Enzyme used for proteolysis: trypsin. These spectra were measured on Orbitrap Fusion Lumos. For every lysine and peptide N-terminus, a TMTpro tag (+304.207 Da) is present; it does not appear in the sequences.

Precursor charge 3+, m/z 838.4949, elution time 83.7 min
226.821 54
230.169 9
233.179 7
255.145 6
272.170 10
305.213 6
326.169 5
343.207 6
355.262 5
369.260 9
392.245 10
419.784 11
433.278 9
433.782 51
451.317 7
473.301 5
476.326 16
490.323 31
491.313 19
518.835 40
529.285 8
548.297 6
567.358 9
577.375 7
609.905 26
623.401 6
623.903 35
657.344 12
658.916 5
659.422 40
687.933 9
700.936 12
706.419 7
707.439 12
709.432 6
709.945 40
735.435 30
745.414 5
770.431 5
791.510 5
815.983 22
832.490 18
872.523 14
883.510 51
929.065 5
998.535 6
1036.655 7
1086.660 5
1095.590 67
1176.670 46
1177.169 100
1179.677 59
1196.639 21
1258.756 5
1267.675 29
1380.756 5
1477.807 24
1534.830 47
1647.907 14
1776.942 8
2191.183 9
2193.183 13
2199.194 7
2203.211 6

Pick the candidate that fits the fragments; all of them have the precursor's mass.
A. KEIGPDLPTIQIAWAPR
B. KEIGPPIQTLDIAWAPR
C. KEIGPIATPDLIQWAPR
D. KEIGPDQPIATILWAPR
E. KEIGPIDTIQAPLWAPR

C fits best.

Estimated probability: 99%
Marked peaks:
y9+: 1095.590
y7+: 883.510
b2++: 433.782
y14+: 1534.830
b8++: 709.945
b7++: 659.422
b4++: 518.835
b6++: 623.903
b3++: 490.323
y11+: 1267.675
y13+: 1477.807
b10++: 815.983
y10+: 1196.639
p-H2O+++: 832.490
y15+: 1647.907
b11++: 872.523
y5+: 657.344
b8-H2O++: 700.936
y2+: 272.170
b1++: 369.260
b5++: 567.358
y16+: 1776.942
y4+: 529.285
b4+: 1036.655
y8+: 998.535
y9++: 548.297
whole tag: 305.213
y3+: 343.207
y2-NH3+: 255.145
b12++: 929.065
y6+: 770.431
internal PDL: 326.169
y12+: 1380.756